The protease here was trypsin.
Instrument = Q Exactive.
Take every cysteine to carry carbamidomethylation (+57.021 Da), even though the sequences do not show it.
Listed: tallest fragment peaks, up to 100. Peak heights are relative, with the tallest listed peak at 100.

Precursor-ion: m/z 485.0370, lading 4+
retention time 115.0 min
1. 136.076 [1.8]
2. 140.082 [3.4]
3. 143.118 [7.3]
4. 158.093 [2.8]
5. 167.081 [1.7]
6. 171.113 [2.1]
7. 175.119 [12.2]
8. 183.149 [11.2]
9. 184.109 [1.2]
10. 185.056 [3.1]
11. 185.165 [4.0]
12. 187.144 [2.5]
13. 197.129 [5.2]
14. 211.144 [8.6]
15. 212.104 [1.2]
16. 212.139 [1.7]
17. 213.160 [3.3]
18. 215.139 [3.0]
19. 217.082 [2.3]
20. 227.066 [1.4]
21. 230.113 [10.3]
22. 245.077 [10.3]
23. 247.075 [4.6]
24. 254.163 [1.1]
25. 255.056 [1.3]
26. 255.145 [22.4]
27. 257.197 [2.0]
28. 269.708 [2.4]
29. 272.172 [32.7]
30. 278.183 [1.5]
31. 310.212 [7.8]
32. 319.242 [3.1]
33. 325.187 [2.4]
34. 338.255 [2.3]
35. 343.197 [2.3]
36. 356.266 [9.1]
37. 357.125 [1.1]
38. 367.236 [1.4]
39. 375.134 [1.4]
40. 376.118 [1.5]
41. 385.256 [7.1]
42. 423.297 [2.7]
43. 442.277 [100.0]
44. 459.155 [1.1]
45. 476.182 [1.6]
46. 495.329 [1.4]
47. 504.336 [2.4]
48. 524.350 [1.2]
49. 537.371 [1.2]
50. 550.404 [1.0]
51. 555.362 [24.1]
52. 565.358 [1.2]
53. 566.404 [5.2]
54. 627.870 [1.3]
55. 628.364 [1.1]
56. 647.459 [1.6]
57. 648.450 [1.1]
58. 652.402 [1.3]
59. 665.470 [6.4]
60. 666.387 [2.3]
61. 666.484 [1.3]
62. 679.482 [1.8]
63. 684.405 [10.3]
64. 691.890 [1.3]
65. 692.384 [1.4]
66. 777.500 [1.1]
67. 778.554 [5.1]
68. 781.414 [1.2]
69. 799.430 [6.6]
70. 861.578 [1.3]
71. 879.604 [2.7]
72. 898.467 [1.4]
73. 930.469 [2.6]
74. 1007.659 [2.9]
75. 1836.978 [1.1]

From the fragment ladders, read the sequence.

The precursor is at m/z 485.0370, its charge is 4+, and its neutral mass is 1936.119 Da.

y series, read from the C-terminus, starting from water plus a proton (19.018):
y1 175.119: +156.101 = R
y2 272.172: +97.053 = P
y3 385.256: +113.084 = L/I
y4 442.277: +57.021 = G
y5 555.362: +113.085 = L/I
y6 684.405: +129.043 = E
y7 799.430: +115.025 = D
y8 930.469: +131.039 = M
Intact peptide (MH+) less the final y ion: 1006.66 = a gap of unknown composition

Stepping through the b ions from the N-terminus, beginning from a proton (1.007):
b2 257.197: +256.190 = possibly K + K
b3 356.266: +99.069 = V
b5 566.404: +210.138 = a gap that may be L/I + P (this step gives no order)
b6 665.470: +99.066 = V
b7 778.554: +113.084 = L/I
b8 879.604: +101.050 = T
b9 1007.659: +128.055 = Q

Putting the steps together: [256.190 Da]V[210.138 Da]VLTQMDELGLPR. This is not a full sequence. Any L could be I.

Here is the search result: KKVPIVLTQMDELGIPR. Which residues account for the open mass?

256.190 = KK (calculated 256.190)
210.138 = PI (calculated 210.137)
The whole peptide comes to 1936.118 Da, against 1936.119 measured.

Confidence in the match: near certain
Fragment annotation: 143.118 int(LG-CO), 158.093 y1-NH3, 171.113 int(LG), 175.119 y1, 183.149 int(PI-CO), 185.165 int(IV-CO), 187.144 int(LT-CO), 197.129 int(VP), 211.144 int(PI), 212.104 int(TQ-H2O), 213.160 int(IV), 215.139 int(LT), 217.082 int(DE-CO), 227.066 int(DE-H2O), 230.113 int(TQ), 245.077 int(DE), 247.075 int(MD), 254.163 y2-H2O, 255.145 y2-NH3, 257.197 b2, 272.172 y2, 278.183 y5++, 310.212 int(VPI), 325.187 int(LTQ-H2O), 338.255 b3-H2O, 343.197 int(LTQ), 356.266 b3, 375.134 int(QMD), 376.118 int(MDE), 385.256 y3, 423.297 int(PIVL), 442.277 y4, 476.182 int(TQMD), 495.329 b9-H2O++, 504.336 b9++, 555.362 y5, 566.404 b5, 647.459 b6-H2O, 648.450 b6-NH3, 652.402 int(PIVLTQ), 665.470 b6, 666.387 y6-H2O, 684.405 y6, 691.890 b12++, 778.554 b7, 781.414 y7-H2O, 799.430 y7, 879.604 b8, 930.469 y8, 1007.659 b9